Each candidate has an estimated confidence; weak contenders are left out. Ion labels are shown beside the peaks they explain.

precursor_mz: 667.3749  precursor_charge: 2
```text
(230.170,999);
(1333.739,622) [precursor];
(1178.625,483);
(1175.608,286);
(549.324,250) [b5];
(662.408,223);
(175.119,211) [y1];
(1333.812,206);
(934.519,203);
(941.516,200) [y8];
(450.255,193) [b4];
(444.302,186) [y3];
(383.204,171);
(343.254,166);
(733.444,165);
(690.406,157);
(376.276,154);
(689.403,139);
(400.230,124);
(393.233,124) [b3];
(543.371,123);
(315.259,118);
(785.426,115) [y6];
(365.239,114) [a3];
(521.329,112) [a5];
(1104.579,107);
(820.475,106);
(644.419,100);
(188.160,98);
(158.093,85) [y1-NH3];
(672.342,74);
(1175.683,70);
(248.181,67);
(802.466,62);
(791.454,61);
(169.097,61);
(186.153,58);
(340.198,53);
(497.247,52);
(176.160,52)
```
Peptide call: RVHGVEPDRIR (almost certain, 99%)
Modified residues: none; Formula: C56H96N22O16; Explained intensity: 32%; Residues the ladder does not order: R1-H3, E6-D8, R9-I10

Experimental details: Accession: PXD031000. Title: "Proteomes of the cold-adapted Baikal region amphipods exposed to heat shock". Enzyme used for proteolysis: trypsin. Instrument of acquisition: Q Exactive. Fragments with a clear isotope pattern were recalculated as singly charged ions.